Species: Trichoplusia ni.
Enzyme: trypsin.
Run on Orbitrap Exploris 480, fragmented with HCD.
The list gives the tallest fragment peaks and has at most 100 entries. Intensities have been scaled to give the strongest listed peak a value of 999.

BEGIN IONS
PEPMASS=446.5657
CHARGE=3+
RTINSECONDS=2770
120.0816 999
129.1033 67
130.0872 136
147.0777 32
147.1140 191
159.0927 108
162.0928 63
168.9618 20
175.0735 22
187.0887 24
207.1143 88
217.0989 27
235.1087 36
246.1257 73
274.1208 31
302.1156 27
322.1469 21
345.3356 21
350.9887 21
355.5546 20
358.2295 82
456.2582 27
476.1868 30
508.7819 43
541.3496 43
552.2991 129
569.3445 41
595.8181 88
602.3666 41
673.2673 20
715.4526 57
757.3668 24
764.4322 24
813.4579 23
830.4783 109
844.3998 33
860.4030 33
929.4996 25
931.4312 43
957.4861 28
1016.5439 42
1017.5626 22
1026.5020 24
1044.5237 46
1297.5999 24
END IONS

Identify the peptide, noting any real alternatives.
FSSWDIRDAIK
Reliability: 99%
Also possible: none

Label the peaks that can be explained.
147.1140	y1
602.3666	y5
715.4526	y6
358.2295	y6 2+
830.4783	y7
508.7819	y8 2+
552.2991	y9 2+
595.8181	y10 2+
235.1087	b2
322.1469	b3
129.1033	y1-H2O
130.0872	y1-NH3
813.4579	y7-NH3
217.0989	b2-H2O
207.1143	a2
147.0777	internal SS-CO
175.0735	internal SS
246.1257	internal SW-CO
274.1208	internal SW
302.1156	internal WD
456.2582	internal IRDA
120.0816	immonium F
159.0927	immonium W

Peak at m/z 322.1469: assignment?
The signal at m/z 322.1469 is annotated b3: the first 3 residues (FSS), charge 1+.

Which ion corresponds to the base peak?
The peak at m/z 120.0816 comes from immonium F, that is, the immonium ion of phenylalanine.

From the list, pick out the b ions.
b2 and b3.

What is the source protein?
Nuclear RNA export factor 2-like (LOC113499526, A0A7E5W5D0), residues 503 to 513.